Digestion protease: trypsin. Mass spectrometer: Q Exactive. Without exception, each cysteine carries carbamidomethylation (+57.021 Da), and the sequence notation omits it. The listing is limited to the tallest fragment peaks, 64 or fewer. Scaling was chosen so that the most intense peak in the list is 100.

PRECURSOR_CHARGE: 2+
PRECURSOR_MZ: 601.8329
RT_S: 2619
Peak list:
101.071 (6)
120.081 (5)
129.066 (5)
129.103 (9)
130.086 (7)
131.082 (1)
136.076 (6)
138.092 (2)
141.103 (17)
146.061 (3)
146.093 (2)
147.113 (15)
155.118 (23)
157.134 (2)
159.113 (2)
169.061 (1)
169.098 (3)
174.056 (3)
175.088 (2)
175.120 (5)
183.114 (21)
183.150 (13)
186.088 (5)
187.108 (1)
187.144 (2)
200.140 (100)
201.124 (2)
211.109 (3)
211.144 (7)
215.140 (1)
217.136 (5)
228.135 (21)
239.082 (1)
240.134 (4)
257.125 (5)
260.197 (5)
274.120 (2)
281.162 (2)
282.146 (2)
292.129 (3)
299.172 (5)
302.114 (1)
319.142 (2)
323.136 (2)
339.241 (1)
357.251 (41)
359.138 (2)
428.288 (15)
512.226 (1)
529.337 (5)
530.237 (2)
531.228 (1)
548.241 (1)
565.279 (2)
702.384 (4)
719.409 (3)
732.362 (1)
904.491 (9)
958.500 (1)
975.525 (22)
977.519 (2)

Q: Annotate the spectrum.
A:
147.113  y1
260.197  y2
357.251  y3
428.288  y4
529.337  y5
719.409  y6
904.491  y8
975.525  y9
228.135  b2
299.172  b3
129.103  y1-H2O
130.086  y1-NH3
339.241  y3-H2O
702.384  y6-NH3
958.500  y9-NH3
211.109  b2-NH3
281.162  b3-H2O
282.146  b3-NH3
200.140  a2
129.066  internal AG
141.103  internal AP-CO
169.098  internal AP
183.150  internal PI-CO
186.088  internal GQ
211.144  internal PI
257.125  internal AGQ
274.120  internal W[Trp->Kynurenin]T-H2O
292.129  internal W[Trp->Kynurenin]T
319.142  internal QW[Trp->Kynurenin]
101.071  imm(Q)

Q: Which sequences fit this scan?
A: NIAGQW[Trp->Kynurenin]TAPIK, probability 0.90

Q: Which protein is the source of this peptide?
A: Ig-like domain-containing protein (HMPREF9195_01375, A0AA87TGB8, Treponema medium), residues 391 to 401.

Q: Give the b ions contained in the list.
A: b2 and b3.

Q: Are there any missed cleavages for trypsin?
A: No.

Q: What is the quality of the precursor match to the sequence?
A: The error is +4.8 ppm relative to the theoretical m/z of 601.8300.